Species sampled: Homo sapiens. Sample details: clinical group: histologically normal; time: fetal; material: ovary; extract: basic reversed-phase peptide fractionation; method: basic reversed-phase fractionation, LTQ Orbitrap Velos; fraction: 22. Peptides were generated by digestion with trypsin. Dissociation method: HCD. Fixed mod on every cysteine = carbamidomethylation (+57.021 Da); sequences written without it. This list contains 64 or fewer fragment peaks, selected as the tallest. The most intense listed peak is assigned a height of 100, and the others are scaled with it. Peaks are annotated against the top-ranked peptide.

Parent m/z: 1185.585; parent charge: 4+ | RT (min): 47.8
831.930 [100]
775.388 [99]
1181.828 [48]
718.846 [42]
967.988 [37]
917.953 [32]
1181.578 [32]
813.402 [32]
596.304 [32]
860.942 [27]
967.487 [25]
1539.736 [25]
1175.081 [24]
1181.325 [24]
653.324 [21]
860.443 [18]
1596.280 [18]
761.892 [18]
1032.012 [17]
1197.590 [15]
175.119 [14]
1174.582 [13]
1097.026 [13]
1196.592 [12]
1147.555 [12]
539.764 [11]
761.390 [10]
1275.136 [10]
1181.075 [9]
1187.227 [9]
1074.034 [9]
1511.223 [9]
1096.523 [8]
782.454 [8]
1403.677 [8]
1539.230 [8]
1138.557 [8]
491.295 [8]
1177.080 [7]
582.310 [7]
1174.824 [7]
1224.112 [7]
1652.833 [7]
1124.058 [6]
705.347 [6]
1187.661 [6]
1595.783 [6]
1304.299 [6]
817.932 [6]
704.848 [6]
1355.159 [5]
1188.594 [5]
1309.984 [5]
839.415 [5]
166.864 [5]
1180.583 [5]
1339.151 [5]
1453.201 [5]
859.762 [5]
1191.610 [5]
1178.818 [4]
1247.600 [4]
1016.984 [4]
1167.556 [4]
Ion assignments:
mz,ion
175.119,y1 +R
491.295,y4 +STK
782.454,y6 +YK
1016.984,y16^2+
1124.058,y18^2+ +TI
1174.582,y19^2+ +T
1224.112,y20^2+ +V
1339.151,y22^2+ +ET
1403.677,y23^2+ +E
1453.201,y24^2+ +V
1539.230,y26^2+ +GD
1595.783,y27^2+ +L
813.402,b7
539.764,b9^2+ +QH
1191.610,b10 +L
596.304,b10^2+
653.324,b11^2+ +N
718.846,b12^2+ +M
775.388,b13^2+ +I
831.930,b14^2+ +L
860.443,b15^2+ +G
917.953,b16^2+ +D
967.487,b17^2+ +V
1032.012,b18^2+ +E
1096.523,b19^2+ +E
1196.592,b21^2+ +TV
1138.557,b20-NH3^2+
1181.075,prec-H2O^4+
1181.325,prec-NH3^4+
860.942,b15^2+ isotope
967.988,b17^2+ isotope
1097.026,b19^2+ isotope
1175.081,y19^2+ isotope
1181.578,prec-NH3^4+ isotope
1181.828,prec-NH3^4+ 2nd isotope
1539.736,y26^2+ isotope
1596.280,y27^2+ isotope
Leading candidate: GRLHAYDQHLNMILGDVEETVTTIEIDEETYEEIYKSTKR, probable
Modified residues: none
Formula: C206H324N54O72S
Monoisotopic mass: 4738.3072 Da
Matched intensity: 80%
Backbone bonds with an ion: 19 of 39
Source protein: U6 snRNA-associated Sm-like protein LSm3 (LSM3, P62310)
Residues whose order the peaks leave open: G1-D7, Q8-H9, T23-I24, E25-I34, Y35-K36, S37-K39